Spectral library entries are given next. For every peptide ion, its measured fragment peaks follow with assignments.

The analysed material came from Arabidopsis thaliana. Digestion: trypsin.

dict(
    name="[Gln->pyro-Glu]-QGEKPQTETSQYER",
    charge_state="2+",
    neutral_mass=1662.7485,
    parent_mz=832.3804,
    peak_list=[(175.118, 5, "y1"), (226.117, 3, "int PQ"), (240.133, 10, "int EK-H2O"), (258.144, 2, "int EK"), (304.160, 1, "y2"), (408.188, 5, "b4-H2O"), (426.195, 4, "b4"), (467.224, 3, "y3"), (511.420, 1), (523.245, 3, "b5"), (595.283, 2, "y4"), (610.775, 2, "y10-H2O^2"), (619.784, 8, "y10^2"), (634.273, 3, "b6-NH3"), (651.302, 1, "b6"), (682.307, 5, "y5"), (683.827, 7, "y11^2"), (714.908, 1), (783.359, 12, "y6"), (823.367, 11, "parent-H2O^2"), (881.388, 2, "b8"), (912.401, 7, "y7"), (996.409, 1, "y8-NH3"), (1013.447, 21, "y8"), (1124.475, 3, "y9-NH3"), (1141.498, 8, "y9"), (1197.513, 1, "b11"), (1238.558, 100, "y10")]
)
Probability: 0.99